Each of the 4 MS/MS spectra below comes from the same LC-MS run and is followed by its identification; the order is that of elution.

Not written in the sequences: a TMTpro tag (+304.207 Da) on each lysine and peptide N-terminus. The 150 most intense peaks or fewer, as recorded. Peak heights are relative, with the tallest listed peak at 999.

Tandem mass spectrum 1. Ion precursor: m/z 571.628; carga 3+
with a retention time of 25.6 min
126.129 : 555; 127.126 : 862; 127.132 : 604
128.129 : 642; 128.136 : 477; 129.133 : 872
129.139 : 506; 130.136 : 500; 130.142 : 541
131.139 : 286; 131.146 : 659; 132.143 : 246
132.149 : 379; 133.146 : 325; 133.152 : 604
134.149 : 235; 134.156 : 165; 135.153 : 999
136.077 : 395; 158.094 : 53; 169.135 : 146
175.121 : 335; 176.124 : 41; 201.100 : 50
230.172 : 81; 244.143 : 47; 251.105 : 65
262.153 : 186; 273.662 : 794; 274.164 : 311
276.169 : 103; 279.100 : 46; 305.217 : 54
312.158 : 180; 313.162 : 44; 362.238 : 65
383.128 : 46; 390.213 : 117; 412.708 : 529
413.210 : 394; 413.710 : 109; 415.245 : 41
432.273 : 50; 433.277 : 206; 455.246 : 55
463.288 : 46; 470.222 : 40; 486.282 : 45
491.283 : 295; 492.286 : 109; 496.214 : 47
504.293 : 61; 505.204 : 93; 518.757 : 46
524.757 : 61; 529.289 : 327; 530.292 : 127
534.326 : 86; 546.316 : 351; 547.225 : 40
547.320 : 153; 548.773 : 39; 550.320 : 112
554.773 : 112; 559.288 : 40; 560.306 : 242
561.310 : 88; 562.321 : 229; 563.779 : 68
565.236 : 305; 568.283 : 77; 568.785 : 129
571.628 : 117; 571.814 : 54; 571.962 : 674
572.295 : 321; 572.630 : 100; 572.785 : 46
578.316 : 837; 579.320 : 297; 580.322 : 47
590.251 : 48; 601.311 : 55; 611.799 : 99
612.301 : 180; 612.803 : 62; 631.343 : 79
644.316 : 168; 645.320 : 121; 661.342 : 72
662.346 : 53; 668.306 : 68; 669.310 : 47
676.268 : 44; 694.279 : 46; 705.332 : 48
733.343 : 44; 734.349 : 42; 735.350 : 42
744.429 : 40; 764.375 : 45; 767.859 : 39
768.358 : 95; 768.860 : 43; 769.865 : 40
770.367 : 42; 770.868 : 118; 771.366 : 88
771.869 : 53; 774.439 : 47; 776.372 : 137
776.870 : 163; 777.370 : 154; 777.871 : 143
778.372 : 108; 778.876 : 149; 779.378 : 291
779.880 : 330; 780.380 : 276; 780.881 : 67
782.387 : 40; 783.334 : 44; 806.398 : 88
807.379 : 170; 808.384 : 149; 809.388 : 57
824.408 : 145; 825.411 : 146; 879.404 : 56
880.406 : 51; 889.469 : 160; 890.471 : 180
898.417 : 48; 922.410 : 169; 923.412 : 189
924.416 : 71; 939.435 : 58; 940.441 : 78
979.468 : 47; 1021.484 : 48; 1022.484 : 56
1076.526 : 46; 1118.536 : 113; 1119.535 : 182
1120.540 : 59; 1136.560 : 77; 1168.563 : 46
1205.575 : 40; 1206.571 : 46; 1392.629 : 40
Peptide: GESPVDYDGGRTR - high
Backbone bonds with an ion: 10 of 12 | Organism: Mus musculus | Order not fixed by the main ion series: P4-V5
Identified fragments: 126.129 -> tag reporter, 127.126 -> tag reporter, 127.132 -> tag reporter, 128.129 -> tag reporter, 128.136 -> tag reporter, 129.133 -> tag reporter, 129.139 -> tag reporter, 130.136 -> tag reporter, 130.142 -> tag reporter, 131.139 -> tag reporter, 131.146 -> tag reporter, 132.143 -> tag reporter, 132.149 -> tag reporter, 133.146 -> tag reporter, 133.152 -> tag reporter, 134.149 -> tag reporter, 134.156 -> tag reporter, 135.153 -> tag reporter, 136.077 -> imm Y, 158.094 -> y1-NH3, 175.121 -> y1, 176.124 -> y1 13C, 251.105 -> int DY-CO, 273.662 -> y5^2, 274.164 -> y5^2 13C, 276.169 -> y2, 279.100 -> int DY, 305.217 -> tag ion, 312.158 -> int PVD, 313.162 -> int PVD 13C, 362.238 -> b1, 412.708 -> y7^2, 413.210 -> int ESPV, 415.245 -> y3-NH3, 432.273 -> y3, 463.288 -> a2, 470.222 -> y8^2, 491.283 -> b2, 492.286 -> b2 13C, 529.289 -> y5-NH3, 530.292 -> y5-NH3 13C, 546.316 -> y5, 547.320 -> y5 13C, 550.320 -> a3, 560.306 -> b3-H2O, 561.310 -> b3-H2O 13C, 568.283 -> y10^2, 571.628 -> precursor^3, 578.316 -> b3, 579.320 -> b3 13C, 580.322 -> b3 13C2, 590.251 -> int PVDYD, 611.799 -> y11^2, 644.316 -> y6-NH3, 645.320 -> y6-NH3 13C, 661.342 -> y6, 662.346 -> y6 13C, 774.439 -> b5, 806.398 -> y7-H2O, 807.379 -> y7-NH3, 808.384 -> y7-NH3 13C, 809.388 -> y7-NH3 13C2, 824.408 -> y7, 825.411 -> y7 13C, 889.469 -> b6, 890.471 -> b6 13C, 922.410 -> y8-NH3, 923.412 -> y8-NH3 13C, 924.416 -> y8-NH3 13C2, 939.435 -> y8, 1021.484 -> y9-NH3, 1022.484 -> y9-NH3 13C, 1118.536 -> y10-NH3, 1205.575 -> y11-NH3, 1206.571 -> b9-H2O

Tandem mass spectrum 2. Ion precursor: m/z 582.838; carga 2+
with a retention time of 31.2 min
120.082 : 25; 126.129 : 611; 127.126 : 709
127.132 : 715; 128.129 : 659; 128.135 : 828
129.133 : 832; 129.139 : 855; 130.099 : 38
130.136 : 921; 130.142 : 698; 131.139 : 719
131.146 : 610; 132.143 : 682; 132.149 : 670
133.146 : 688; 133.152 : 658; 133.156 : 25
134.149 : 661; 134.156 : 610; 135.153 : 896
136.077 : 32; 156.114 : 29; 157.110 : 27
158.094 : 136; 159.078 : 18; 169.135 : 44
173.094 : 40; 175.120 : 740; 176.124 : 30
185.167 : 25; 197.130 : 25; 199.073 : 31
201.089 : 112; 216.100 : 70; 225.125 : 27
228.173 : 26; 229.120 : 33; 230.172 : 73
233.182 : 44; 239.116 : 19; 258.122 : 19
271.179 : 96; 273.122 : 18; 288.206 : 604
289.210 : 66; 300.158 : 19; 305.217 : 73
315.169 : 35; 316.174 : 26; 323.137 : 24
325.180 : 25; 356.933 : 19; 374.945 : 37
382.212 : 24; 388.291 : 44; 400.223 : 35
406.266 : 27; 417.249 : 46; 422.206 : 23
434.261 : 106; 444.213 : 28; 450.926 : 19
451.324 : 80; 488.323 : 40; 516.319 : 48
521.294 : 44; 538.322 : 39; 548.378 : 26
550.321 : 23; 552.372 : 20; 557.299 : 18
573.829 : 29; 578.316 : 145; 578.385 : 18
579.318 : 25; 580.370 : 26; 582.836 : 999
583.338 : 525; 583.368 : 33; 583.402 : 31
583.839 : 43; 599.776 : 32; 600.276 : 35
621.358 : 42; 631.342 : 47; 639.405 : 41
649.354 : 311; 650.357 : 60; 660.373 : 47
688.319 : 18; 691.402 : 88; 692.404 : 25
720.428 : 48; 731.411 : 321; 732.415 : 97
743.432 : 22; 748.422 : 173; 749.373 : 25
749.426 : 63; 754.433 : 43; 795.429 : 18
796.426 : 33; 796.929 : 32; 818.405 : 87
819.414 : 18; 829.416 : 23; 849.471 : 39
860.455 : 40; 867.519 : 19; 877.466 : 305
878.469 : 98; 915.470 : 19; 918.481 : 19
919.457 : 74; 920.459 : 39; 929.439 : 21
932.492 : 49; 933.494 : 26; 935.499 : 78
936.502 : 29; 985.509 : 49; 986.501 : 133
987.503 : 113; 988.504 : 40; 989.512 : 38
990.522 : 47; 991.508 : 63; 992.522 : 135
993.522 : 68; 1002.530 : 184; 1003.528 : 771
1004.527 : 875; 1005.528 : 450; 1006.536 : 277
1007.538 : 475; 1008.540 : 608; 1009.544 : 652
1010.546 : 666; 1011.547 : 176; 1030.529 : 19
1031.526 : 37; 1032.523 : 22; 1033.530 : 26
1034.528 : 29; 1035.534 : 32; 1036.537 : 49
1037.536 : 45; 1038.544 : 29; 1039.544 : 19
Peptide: ESQVELR - high
Backbone bonds with an ion: 6 of 6 | Organism: Mus musculus | Order not fixed by the main ion series: none
Identified fragments: 126.129 -> tag reporter, 127.126 -> tag reporter, 127.132 -> tag reporter, 128.129 -> tag reporter, 128.135 -> tag reporter, 129.133 -> tag reporter, 129.139 -> tag reporter, 130.136 -> tag reporter, 130.142 -> tag reporter, 131.139 -> tag reporter, 131.146 -> tag reporter, 132.143 -> tag reporter, 132.149 -> tag reporter, 133.146 -> tag reporter, 133.152 -> tag reporter, 133.156 -> tag reporter, 134.149 -> tag reporter, 134.156 -> tag reporter, 135.153 -> tag reporter, 157.110 -> y1-H2O, 158.094 -> y1-NH3, 175.120 -> y1, 176.124 -> y1 13C, 271.179 -> y2-NH3, 288.206 -> y2, 289.210 -> y2 13C, 305.217 -> tag ion, 315.169 -> int SQV, 400.223 -> y3-NH3, 406.266 -> a1, 417.249 -> y3, 434.261 -> b1, 444.213 -> int SQVE, 516.319 -> y4, 521.294 -> b2, 573.829 -> precursor-H2O^2, 582.836 -> precursor^2, 583.338 -> precursor^2 13C, 583.839 -> precursor^2 13C2, 621.358 -> a3, 631.342 -> b3-H2O, 649.354 -> b3, 650.357 -> b3 13C, 720.428 -> a4, 731.411 -> y6, 732.415 -> y6 13C, 748.422 -> b4, 749.426 -> b4 13C, 849.471 -> a5, 877.466 -> b5, 878.469 -> b5 13C

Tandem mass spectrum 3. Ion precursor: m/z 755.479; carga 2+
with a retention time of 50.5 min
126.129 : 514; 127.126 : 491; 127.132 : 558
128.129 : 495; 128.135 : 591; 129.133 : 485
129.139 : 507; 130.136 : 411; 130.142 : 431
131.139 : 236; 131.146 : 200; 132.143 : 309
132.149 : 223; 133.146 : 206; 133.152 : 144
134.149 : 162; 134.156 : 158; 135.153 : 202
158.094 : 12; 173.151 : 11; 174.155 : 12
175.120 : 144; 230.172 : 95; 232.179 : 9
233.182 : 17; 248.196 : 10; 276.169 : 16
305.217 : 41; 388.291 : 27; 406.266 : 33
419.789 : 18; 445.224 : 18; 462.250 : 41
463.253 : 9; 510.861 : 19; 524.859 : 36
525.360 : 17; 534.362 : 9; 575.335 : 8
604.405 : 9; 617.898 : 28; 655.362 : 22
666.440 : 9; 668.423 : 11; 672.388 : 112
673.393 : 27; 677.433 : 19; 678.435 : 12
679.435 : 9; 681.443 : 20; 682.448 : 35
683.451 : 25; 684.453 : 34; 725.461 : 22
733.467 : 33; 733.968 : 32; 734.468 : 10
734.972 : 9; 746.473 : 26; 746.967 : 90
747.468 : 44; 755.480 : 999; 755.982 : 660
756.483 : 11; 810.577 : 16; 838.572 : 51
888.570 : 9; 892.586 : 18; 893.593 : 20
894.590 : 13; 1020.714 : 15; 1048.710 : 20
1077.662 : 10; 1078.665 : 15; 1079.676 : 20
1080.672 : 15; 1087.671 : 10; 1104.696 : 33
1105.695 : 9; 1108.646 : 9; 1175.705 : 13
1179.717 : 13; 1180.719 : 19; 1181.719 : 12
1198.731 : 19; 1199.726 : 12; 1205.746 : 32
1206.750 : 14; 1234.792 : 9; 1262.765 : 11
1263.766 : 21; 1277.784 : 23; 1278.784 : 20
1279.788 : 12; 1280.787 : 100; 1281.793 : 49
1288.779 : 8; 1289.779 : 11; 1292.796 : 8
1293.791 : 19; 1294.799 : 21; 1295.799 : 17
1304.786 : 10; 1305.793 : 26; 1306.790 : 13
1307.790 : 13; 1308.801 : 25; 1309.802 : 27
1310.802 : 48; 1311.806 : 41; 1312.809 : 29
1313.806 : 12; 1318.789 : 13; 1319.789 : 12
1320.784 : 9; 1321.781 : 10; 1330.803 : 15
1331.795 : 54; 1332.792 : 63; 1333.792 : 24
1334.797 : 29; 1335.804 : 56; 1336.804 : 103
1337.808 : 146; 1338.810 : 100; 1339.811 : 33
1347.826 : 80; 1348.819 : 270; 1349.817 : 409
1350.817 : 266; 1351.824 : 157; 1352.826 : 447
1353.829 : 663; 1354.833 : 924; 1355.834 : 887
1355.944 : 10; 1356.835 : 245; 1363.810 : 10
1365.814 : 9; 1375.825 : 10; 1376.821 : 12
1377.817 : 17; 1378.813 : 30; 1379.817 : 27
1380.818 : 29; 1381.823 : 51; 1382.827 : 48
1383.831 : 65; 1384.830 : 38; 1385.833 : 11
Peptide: TKPIWTR - high
Backbone bonds with an ion: 6 of 6 | Order not fixed by the main ion series: none
Identified fragments: 126.129 -> tag reporter, 127.126 -> tag reporter, 127.132 -> tag reporter, 128.129 -> tag reporter, 128.135 -> tag reporter, 129.133 -> tag reporter, 129.139 -> tag reporter, 130.136 -> tag reporter, 130.142 -> tag reporter, 131.139 -> tag reporter, 131.146 -> tag reporter, 132.143 -> tag reporter, 132.149 -> tag reporter, 133.146 -> tag reporter, 133.152 -> tag reporter, 134.149 -> tag reporter, 134.156 -> tag reporter, 135.153 -> tag reporter, 158.094 -> y1-NH3, 175.120 -> y1, 276.169 -> y2, 305.217 -> tag ion, 406.266 -> b1, 445.224 -> y3-NH3, 462.250 -> y3, 463.253 -> y3 13C, 524.859 -> b4^2, 525.360 -> b4^2 13C, 575.335 -> y4, 617.898 -> b5^2, 655.362 -> y5-NH3, 668.423 -> b6^2, 672.388 -> y5, 673.393 -> y5 13C, 746.473 -> precursor-H2O^2, 746.967 -> precursor-NH3^2, 747.468 -> precursor-NH3^2 13C, 755.480 -> precursor^2, 755.982 -> precursor^2 13C, 756.483 -> precursor^2 13C2, 810.577 -> a2, 838.572 -> b2, 1020.714 -> a4, 1048.710 -> b4, 1087.671 -> y6-NH3, 1104.696 -> y6, 1105.695 -> y6 13C, 1234.792 -> b5

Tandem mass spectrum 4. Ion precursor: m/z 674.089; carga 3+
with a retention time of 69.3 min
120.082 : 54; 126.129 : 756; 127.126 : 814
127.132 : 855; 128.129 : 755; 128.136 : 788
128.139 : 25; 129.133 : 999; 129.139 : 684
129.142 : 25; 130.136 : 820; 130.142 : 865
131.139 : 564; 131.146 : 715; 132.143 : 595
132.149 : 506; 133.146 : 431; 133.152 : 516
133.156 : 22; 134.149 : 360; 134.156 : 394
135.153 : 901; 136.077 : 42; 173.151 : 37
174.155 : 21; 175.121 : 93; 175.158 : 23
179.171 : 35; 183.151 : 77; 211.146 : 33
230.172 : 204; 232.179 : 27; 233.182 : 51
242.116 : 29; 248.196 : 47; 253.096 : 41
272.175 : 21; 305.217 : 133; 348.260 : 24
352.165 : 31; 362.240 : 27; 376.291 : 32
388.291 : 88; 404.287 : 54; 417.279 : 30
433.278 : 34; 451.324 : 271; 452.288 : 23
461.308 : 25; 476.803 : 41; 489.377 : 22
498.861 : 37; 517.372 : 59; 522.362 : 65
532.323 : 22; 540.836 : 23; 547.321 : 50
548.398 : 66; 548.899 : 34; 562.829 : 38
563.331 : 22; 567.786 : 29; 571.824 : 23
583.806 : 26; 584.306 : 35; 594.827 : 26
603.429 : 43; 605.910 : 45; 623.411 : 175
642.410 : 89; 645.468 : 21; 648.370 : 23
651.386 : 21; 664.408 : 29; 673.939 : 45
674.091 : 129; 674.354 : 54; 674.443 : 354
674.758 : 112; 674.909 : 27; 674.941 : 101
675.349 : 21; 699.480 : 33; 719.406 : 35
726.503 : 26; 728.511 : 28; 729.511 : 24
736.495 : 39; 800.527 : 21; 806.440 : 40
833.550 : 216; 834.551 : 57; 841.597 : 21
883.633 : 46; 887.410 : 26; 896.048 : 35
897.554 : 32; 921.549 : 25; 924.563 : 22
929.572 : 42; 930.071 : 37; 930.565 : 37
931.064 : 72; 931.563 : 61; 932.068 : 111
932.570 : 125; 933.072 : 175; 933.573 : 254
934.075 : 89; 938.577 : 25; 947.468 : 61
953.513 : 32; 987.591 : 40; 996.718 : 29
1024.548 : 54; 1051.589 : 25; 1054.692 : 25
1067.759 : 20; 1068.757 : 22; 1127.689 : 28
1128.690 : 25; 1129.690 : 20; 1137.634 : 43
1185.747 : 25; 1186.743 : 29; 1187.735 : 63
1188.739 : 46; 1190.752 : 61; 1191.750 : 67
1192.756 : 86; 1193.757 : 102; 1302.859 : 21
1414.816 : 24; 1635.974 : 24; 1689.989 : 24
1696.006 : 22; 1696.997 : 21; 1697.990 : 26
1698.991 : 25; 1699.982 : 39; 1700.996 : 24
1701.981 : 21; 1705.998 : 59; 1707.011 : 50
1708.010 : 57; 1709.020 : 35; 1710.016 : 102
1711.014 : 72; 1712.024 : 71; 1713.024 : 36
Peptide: GGQTASFALKK - high
Backbone bonds with an ion: 9 of 10 | Organism: Mus musculus | Order not fixed by the main ion series: G2-Q3
Identified fragments: 120.082 -> imm F, 126.129 -> tag reporter, 127.126 -> tag reporter, 127.132 -> tag reporter, 128.129 -> tag reporter, 128.136 -> tag reporter, 128.139 -> tag reporter, 129.133 -> tag reporter, 129.139 -> tag reporter, 129.142 -> tag reporter, 130.136 -> tag reporter, 130.142 -> tag reporter, 131.139 -> tag reporter, 131.146 -> tag reporter, 132.143 -> tag reporter, 132.149 -> tag reporter, 133.146 -> tag reporter, 133.152 -> tag reporter, 133.156 -> tag reporter, 134.149 -> tag reporter, 134.156 -> tag reporter, 135.153 -> tag reporter, 305.217 -> tag ion, 362.240 -> b1, 451.324 -> y1, 498.861 -> y3^2, 547.321 -> b3, 648.370 -> b4, 674.091 -> precursor^3, 719.406 -> b5, 806.440 -> b6, 883.633 -> y2, 953.513 -> b7, 996.718 -> y3, 1024.548 -> b8, 1067.759 -> y4, 1068.757 -> y4 13C, 1137.634 -> b9

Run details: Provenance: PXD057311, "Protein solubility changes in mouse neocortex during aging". Biological source: Mus musculus. The study examines how protein solubility changes in mouse neocortex during aging, profiling the insoluble proteome (insolubilome) as a readout of proteostasis. Neocortex tissue fractions from mice of different ages were labelled with 18-plex TMT, pooled and fractionated, so every run contains all conditions. The peptides come from proteins digested with trypsin. Measured on Orbitrap Exploris 480 (HCD).